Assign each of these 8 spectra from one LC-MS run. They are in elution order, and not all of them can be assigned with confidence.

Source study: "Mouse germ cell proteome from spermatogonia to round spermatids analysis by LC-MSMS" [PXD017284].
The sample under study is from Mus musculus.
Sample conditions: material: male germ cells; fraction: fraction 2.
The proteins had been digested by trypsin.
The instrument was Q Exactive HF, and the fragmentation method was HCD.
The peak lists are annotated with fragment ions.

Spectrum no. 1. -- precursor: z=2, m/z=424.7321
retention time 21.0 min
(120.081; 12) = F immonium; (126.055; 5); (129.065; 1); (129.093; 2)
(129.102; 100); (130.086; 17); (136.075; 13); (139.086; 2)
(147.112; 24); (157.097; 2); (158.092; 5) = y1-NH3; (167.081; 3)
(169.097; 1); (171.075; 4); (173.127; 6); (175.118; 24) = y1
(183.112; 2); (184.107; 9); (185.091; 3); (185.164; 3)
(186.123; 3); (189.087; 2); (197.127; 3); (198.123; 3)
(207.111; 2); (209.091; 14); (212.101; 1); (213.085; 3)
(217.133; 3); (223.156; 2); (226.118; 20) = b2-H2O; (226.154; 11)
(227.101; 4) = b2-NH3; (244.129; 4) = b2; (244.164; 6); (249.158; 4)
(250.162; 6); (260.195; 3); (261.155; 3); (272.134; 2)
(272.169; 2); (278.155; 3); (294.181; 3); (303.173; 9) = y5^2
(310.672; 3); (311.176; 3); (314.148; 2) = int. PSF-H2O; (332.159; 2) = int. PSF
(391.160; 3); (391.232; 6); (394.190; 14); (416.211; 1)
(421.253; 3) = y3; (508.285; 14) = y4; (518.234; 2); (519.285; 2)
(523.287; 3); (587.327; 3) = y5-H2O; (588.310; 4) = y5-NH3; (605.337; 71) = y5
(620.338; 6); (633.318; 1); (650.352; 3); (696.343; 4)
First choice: DKPSFVR [0.60] or something else [0.40]

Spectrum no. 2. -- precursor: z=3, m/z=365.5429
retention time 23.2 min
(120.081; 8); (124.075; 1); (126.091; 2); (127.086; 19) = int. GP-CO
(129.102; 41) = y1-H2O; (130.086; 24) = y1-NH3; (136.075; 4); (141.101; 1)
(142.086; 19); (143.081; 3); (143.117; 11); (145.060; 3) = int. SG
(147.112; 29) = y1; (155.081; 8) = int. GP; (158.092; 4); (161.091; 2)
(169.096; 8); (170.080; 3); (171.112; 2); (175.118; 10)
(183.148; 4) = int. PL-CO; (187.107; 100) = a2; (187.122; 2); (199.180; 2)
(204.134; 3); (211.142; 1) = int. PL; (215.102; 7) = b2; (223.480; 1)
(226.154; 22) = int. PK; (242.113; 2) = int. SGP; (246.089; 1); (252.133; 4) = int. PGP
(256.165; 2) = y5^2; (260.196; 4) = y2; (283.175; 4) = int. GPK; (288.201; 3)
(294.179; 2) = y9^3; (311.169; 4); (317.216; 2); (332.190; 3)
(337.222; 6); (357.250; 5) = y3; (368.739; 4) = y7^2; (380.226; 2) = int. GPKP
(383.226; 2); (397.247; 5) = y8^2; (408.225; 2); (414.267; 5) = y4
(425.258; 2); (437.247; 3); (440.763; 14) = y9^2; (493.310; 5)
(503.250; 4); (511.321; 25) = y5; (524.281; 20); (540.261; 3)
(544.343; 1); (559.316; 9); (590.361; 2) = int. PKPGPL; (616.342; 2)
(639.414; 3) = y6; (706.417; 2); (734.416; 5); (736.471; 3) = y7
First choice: DVSGPKPGPLK [0.99]
Explained intensity: 68%
Cleavages seen: 9 of 10
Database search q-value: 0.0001

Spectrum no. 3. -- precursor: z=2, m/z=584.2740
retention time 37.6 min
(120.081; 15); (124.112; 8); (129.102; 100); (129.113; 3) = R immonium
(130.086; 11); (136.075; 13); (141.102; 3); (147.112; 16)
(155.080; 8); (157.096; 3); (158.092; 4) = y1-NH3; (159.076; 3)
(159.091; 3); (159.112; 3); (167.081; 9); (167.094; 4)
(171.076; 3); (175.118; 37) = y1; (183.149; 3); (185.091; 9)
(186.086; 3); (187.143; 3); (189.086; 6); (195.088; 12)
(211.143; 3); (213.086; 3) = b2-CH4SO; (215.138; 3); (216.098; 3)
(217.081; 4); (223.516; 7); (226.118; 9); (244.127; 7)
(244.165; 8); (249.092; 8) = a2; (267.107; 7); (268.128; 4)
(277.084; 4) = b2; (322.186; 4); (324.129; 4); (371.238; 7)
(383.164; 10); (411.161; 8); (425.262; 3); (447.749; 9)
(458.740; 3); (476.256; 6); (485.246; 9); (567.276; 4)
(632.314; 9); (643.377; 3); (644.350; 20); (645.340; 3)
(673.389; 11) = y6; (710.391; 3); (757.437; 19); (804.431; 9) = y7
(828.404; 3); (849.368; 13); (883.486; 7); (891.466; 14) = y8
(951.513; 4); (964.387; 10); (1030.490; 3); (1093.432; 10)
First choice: M(ox)ESMTNAVLR [0.90]
Explained intensity: 16%
Cleavages seen: 4 of 9
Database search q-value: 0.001
Probable second peptide in the scan: IKGNDKEDGC(cam)FYFR (3+, m/z 583.60): 322.186 (y2), 485.246 (y3), 632.314 (y4), 849.368 (y6), 964.387 (y7), 1093.432 (y8)

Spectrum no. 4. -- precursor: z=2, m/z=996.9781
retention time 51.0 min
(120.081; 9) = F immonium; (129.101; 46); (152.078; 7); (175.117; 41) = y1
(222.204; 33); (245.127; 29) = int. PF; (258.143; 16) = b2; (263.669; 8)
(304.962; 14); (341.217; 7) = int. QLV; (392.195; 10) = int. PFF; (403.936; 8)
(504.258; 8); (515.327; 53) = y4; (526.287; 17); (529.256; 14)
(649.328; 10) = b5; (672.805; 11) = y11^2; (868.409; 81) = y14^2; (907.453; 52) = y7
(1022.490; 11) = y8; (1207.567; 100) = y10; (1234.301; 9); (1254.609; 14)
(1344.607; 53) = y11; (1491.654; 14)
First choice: KEPFFHGQDNYDQLVR [0.90]
Explained intensity: 72%
Cleavages seen: 7 of 15
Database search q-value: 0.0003

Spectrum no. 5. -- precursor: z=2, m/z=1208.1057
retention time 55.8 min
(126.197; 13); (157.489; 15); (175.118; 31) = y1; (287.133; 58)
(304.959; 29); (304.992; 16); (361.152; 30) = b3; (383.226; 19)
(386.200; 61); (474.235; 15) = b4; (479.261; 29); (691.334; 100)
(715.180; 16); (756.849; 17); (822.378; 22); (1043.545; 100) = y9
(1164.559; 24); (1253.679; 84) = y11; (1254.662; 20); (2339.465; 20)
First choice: SIC(cam)LATESGDKPIPSVTENIQR [0.60] or something else [0.40]

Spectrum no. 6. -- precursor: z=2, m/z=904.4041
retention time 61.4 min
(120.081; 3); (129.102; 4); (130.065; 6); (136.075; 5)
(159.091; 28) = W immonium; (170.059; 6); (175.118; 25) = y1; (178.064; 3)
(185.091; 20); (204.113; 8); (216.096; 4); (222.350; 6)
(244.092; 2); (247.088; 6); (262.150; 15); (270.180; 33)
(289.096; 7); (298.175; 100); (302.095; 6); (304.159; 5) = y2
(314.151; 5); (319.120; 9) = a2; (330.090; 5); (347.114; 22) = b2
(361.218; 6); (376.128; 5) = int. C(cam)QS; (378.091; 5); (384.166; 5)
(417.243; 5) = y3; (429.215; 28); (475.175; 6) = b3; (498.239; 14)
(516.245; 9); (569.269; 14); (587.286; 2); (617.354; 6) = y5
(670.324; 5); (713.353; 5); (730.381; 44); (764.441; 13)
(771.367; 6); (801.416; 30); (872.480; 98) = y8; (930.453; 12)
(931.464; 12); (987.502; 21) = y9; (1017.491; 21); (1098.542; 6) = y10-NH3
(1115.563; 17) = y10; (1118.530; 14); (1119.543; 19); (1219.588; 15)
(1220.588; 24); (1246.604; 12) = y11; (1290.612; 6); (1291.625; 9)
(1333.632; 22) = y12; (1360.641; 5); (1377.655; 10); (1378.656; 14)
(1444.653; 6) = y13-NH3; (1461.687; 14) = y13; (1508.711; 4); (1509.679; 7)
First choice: WC(cam)QSMQDPSASLLER [0.99]
Explained intensity: 34%
Cleavages seen: 10 of 14
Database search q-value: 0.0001

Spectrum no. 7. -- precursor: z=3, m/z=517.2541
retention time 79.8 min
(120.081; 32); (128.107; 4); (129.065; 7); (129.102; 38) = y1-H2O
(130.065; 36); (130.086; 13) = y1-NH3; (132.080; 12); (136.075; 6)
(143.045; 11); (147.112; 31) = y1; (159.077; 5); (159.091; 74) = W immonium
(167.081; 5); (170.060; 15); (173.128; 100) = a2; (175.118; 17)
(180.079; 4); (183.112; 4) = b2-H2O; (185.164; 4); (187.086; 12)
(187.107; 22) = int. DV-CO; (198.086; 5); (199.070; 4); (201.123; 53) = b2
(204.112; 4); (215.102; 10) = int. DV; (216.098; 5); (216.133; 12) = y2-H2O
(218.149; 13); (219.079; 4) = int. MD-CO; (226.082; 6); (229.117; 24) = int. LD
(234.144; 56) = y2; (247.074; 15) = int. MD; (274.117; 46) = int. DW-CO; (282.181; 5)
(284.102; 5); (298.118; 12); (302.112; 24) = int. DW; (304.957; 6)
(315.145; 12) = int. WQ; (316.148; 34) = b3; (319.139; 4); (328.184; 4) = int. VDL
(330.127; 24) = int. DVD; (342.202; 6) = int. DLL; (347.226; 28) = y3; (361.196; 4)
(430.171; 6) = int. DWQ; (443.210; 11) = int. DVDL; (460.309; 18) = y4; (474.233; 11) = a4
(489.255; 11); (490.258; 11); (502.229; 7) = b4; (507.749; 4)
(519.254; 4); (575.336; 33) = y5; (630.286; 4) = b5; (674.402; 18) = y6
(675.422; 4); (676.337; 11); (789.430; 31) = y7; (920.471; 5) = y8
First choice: SLDWQMDVDLLSK [0.99]
Explained intensity: 73%
Cleavages seen: 11 of 12
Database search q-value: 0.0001

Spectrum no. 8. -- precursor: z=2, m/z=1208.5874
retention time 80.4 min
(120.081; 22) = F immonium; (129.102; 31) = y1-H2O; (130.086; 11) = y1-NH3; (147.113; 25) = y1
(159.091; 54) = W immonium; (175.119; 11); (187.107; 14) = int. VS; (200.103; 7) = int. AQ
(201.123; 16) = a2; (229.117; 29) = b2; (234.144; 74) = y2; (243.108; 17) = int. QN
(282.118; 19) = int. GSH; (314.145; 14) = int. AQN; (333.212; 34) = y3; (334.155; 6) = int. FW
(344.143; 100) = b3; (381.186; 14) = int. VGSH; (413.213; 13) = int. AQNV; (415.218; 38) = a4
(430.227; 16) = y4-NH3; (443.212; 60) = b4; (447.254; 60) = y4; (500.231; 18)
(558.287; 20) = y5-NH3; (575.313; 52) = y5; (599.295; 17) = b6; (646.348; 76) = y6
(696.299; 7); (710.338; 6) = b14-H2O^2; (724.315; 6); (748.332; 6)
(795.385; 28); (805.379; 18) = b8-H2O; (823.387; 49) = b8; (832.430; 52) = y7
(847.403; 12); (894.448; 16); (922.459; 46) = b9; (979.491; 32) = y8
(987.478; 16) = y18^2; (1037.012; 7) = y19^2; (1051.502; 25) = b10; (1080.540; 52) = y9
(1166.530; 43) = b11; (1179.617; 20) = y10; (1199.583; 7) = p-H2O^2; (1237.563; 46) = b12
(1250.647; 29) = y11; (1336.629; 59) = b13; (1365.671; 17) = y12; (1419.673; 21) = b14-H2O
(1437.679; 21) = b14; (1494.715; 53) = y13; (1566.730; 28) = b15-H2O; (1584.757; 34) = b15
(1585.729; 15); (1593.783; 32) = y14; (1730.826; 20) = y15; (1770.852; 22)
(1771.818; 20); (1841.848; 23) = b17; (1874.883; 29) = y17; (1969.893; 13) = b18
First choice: VEDVVGSHVEDAVTFWAQNVSK [0.99]
Explained intensity: 91%
Cleavages seen: 20 of 21
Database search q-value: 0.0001